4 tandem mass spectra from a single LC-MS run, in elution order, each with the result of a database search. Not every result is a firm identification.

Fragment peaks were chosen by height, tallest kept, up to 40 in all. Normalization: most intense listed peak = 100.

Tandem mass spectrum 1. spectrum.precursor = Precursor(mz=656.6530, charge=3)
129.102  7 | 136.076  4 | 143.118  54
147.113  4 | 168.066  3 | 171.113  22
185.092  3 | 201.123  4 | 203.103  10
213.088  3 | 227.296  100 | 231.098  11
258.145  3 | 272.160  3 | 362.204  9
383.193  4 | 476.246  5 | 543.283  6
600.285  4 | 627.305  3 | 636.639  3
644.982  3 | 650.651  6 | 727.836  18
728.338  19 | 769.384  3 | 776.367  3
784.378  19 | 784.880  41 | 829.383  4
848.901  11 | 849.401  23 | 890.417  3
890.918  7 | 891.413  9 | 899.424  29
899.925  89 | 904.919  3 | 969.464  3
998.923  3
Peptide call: AVTELGRPDAEYW[+3.9949]NSQK
Assignment confidence: 0.85
Elemental formula: C85H130N24O30 | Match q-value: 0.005 | Neutral mass: 1966.937 Da
Peak identities: a2 at 143.12 | y15 2+ at 899.42 | b2 at 171.11 | y12 2+ isotope at 728.34 | y13 2+ at 784.38 | y12 2+ at 727.84 | y14 2+ at 848.90 | y15-NH3 2+ isotope at 891.41 | y3 at 362.20 | y1-H2O at 129.10 | y15-NH3 2+ at 890.92 | precursor-H2O 3+ at 650.65 | y4 at 476.25 | immonium Y at 136.08 | y6 at 829.38 | y1 at 147.11 | b4-H2O at 383.19 | y2-NH3 at 258.15 | y15-H2O 2+ at 890.42 | b3 at 272.16

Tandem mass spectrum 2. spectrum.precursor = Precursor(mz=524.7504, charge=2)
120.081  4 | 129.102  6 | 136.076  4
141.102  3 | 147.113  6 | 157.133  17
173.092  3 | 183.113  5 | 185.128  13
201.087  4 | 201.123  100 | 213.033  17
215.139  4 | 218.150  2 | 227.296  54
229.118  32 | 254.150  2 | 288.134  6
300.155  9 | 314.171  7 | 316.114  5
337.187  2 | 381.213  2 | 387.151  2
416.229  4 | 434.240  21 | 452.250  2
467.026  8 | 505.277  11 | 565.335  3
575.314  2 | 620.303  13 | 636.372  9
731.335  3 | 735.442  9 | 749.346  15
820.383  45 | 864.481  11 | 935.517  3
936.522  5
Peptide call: DLAEDAPW[+3.9949]K
Assignment confidence: 0.90
Elemental formula: C46H69N11O17 | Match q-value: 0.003 | Neutral mass: 1047.486 Da
Peak identities: a2 at 201.12 | y7 at 820.38 | b2 at 229.12 | y3 at 434.24 | int. LA-CO at 157.13 | y6 at 749.35 | y5 at 620.30 | int. LA at 185.13 | y4 at 505.28 | b3 at 300.16 | int. LAE at 314.17 | int. PW[+3.9949] at 288.13 | y1 at 147.11 | y1-H2O at 129.10 | int. AED at 316.11 | int. AE at 201.09 | y3-H2O at 416.23 | int. AE-CO at 173.09 | y6-H2O at 731.34 | int. AEDA at 387.15 | y2 at 337.19

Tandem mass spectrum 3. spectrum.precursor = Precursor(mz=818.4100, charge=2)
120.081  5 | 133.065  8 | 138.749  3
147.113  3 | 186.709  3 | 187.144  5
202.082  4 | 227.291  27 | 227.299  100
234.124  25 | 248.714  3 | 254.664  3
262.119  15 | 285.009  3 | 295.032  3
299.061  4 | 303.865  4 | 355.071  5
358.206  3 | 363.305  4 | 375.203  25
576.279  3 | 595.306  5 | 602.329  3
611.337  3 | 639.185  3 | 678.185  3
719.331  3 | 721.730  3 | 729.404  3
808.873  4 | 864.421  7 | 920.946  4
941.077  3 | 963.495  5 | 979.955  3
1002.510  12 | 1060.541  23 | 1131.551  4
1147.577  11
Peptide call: NFINSPVAQADW[+3.9949]AAK
Assignment confidence: 0.80
Neutral mass: 1634.805 Da
Peak identities: a2 at 234.12 | b3 at 375.20 | y10 at 1060.54 | b2 at 262.12 | y11 at 1147.58 | y8 at 864.42 | y9 at 963.50 | immonium F at 120.08 | y1 at 147.11 | b5 at 576.28

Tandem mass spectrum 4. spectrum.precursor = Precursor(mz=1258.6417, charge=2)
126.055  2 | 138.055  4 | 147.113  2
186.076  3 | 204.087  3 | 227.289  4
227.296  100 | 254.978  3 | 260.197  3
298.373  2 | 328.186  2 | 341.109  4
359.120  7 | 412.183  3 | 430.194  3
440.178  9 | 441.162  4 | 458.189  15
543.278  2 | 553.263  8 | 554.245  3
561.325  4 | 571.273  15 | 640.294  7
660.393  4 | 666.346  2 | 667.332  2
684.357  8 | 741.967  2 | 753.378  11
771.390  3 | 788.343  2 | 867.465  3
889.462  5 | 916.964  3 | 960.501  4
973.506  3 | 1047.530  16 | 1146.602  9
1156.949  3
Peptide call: ENDVIISIN[+0.9840]GQSVVSANDVSDVIK
Assignment confidence: 0.80
Runners-up: ENDVIISINGQ[+0.9840]SVVSANDVSDVIK [0.10]
Too few site-determining ions to place the modification firmly.
Neutral mass: 2515.269 Da
Peak identities (best match): y10 at 1047.53 | b4 at 458.19 | b5 at 571.27 | b7-H2O at 753.38 | b4-H2O at 440.18 | y11 at 1146.60 | b6 at 684.36 | b5-H2O at 553.26 | b3 at 359.12 | y8 at 889.46 | b4-NH3 at 441.16 | y5 at 561.33 | b3-H2O at 341.11 | y6 at 660.39 | y9 at 960.50 | y2 at 260.20 | y19 2+ at 973.51 | b5-NH3 at 554.25 | b7 at 771.39 | y18 2+ at 916.96 | a4 at 430.19 | int. DVI at 328.19 | b6-H2O at 666.35 | y1 at 147.11 | a5 at 543.28 | b6-NH3 at 667.33

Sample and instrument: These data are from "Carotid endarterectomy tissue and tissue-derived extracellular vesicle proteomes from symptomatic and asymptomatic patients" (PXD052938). Sample origin: Homo sapiens. Proteolysis was carried out with trypsin. The mass spectrometer used was Orbitrap Exploris 480, with HCD as the fragmentation method.